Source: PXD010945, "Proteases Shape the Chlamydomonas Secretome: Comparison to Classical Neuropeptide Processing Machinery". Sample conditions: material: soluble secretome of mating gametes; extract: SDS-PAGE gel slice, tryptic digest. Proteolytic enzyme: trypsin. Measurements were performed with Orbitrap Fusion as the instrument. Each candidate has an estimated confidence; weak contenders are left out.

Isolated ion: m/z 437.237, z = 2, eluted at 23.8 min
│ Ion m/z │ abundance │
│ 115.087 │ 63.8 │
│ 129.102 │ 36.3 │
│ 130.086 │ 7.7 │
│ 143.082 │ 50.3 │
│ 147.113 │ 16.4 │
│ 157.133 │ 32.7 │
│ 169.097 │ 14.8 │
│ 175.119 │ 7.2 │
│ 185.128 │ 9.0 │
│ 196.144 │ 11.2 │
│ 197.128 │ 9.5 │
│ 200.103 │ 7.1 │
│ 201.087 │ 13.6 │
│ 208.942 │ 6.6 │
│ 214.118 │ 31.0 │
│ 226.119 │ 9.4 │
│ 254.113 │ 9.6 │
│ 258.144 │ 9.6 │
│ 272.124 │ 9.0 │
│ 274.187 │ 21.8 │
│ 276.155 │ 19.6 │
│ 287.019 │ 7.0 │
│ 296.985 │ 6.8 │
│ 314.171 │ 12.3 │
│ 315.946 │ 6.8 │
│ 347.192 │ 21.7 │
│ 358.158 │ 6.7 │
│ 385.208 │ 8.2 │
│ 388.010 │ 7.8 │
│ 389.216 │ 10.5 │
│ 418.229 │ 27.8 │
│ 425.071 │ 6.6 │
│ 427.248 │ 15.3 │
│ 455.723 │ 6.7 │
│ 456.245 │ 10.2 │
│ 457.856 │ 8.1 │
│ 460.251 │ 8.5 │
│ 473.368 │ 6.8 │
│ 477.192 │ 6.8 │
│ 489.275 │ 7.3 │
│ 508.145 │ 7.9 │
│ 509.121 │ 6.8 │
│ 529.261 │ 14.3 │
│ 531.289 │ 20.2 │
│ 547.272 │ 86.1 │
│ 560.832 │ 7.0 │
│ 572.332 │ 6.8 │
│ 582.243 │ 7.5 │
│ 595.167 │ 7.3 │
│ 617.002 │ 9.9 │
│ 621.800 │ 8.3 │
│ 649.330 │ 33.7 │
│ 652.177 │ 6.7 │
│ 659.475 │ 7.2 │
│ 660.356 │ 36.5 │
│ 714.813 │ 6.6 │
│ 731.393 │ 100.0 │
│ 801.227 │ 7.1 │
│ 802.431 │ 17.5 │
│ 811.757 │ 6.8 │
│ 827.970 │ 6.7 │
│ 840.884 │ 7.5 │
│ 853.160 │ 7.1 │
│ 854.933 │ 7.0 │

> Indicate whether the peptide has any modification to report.
No reportable modification.

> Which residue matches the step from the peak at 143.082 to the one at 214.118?
The residue matching the gap of 71.036 is alanine (A), residue mass 71.037.

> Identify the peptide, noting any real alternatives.
AAAIEAAEK
ID confidence: secure

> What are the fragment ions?
115.087 -> a2; 129.102 -> y1-H2O; 130.086 -> y1-NH3; 143.082 -> b2; 147.113 -> y1; 157.133 -> int. AI-CO; 185.128 -> int. AI; 201.087 -> int. EA; 214.118 -> b3; 254.113 -> int. EAA-H2O; 258.144 -> y2-H2O; 272.124 -> int. EAA; 276.155 -> y2; 314.171 -> int. AIE; 347.192 -> y3; 385.208 -> int. AAIE; 418.229 -> y4; 456.245 -> b5; 529.261 -> y5-H2O; 547.272 -> y5; 660.356 -> y6; 731.393 -> y7; 802.431 -> y8

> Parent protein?
Peptidase M16C associated domain-containing protein (CHLRE_01g020918v5, A0A2K3E651), residues 569 to 577.

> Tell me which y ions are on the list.
y1, y2, y3, y4, y5, y6, y7 and y8.